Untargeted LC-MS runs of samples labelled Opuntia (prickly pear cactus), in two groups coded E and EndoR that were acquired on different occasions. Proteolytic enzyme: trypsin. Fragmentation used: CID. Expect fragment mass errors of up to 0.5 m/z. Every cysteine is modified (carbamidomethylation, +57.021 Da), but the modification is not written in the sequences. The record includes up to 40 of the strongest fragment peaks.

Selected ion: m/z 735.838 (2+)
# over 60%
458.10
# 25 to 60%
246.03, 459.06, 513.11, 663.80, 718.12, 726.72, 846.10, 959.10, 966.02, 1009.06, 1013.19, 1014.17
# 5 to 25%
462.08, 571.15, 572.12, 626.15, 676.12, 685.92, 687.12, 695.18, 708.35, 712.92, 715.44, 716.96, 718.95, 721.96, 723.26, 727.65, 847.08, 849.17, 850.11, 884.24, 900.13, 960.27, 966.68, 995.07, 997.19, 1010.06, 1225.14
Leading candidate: SGFGLCYDIPDAR, probability 99%
Mods: only the fixed ones | Calculated mass: 1469.6609 Da | Bond coverage: 7 of 12 | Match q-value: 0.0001
Labelled peaks: {"246.03": "y(2)", "458.10": "y(4)", "459.06": "y(4)+i", "462.08": "b(5)", "571.15": "y(5)", "663.80": "y(11)(2+)", "685.92": "y(6)", "726.72": "precursor-H2O(2+)", "849.17": "y(7)", "850.11": "y(7)+i", "900.13": "b(8)", "995.07": "b(9)-H2O", "1009.06": "y(8)", "1010.06": "y(8)+i", "1013.19": "b(9)", "1014.17": "b(9)+i", "1225.14": "b(11)"}